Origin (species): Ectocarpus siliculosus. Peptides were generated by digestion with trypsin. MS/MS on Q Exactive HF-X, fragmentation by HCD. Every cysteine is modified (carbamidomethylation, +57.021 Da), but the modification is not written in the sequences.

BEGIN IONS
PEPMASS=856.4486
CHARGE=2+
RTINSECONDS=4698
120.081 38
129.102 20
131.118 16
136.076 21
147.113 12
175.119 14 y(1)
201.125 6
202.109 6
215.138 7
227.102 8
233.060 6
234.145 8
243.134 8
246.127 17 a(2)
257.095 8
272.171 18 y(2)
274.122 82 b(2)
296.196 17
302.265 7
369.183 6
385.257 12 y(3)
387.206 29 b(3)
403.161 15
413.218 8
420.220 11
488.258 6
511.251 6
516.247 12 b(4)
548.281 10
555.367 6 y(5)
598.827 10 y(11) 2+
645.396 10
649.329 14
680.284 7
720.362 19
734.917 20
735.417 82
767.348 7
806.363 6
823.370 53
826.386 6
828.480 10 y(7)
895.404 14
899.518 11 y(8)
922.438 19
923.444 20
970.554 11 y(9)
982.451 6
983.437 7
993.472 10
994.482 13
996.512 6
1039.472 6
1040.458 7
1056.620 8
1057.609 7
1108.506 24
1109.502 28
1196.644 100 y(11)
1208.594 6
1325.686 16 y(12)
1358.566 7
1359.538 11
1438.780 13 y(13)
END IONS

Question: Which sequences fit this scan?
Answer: LCLEPEAACLAVIPR
Estimated confidence: confident, 99%

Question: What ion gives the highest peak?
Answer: m/z 1196.644, ion y(11), the last 11 residues (PEAACLAVIPR), charge 1+.

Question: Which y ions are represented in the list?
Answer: y1, y2, y3, y5, y7, y8, y9, y11, y12 and y13.

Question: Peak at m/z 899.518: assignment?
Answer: m/z 899.518, ion y(8), the last 8 residues (ACLAVIPR), charge 1+.